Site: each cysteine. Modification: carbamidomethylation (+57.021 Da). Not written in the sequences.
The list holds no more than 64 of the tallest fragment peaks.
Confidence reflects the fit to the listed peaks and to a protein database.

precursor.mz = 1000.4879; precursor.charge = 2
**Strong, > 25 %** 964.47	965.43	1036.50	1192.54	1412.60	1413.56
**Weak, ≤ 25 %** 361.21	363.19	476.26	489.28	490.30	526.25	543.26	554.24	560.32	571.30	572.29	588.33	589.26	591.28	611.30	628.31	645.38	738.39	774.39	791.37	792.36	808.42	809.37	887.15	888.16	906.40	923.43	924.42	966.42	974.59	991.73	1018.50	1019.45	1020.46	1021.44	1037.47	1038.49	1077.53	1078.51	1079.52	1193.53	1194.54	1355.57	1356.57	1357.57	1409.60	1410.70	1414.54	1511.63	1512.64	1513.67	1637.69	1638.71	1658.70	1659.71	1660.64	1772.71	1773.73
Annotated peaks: y(3) 363.19 | y(4) 476.26 | y(5) 591.28 | y(6) 738.39 | y(8) 964.47 | y(9) 1077.53 | y(10) 1192.54 | y(11) 1355.57 | y(12) 1412.60 | y(13) 1511.63 | y(14) 1658.70 | y(15) 1772.71 | y(15)++ 887.15 | b(4) 489.28 | b(5) 588.33 | b(6) 645.38 | b(7) 808.42 | b(8) 923.43 | b(9) 1036.50 | b(12) 1409.60 | b(14) 1637.69 | b(5)-NH3 571.30 | b(6)-NH3 628.31 | b(7)-NH3 791.37 | b(8)-NH3 906.40 | b(9)-H2O 1018.50 | b(9)-NH3 1019.45 | a(5) 560.32 | b(4) 13C 490.30 | b(5)-NH3 13C 572.29 | b(5) 13C 589.26 | b(7)-NH3 13C 792.36 | b(7) 13C 809.37 | b(8) 13C 924.42 | y(8) 13C 965.43 | b(9)-NH3 13C 1020.46 | b(9) 13C 1037.47 | y(9) 13C 1078.51 | y(10) 13C 1193.53 | y(11) 13C 1356.57 | b(12) 13C 1410.70 | y(12) 13C 1413.56 | y(13) 13C 1512.64 | b(14) 13C 1638.71 | y(14) 13C 1659.71 | y(15) 13C 1773.73
Suggested sequence: NINFVGYDIPEFDITDK (confidence 99%)
Formula: C92H134N20O30
Matched intensity: 89%
Cleavages seen: 12 of 16
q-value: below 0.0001
Measured neutral mass: 1998.961 Da

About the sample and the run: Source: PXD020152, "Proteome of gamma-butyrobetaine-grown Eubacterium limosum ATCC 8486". The origin of the sample is Eubacterium limosum. Sample details: strain: ATCC 8486; genome: CP019962.1; material: cells; treatment: gamma-butyrobetaine as growth substrate; dose: 50 mM; medium: defined anaerobic low salt medium. Protease: trypsin. Mass spectrometer: Orbitrap Fusion. Fragment m/z values are accurate only to about 0.5.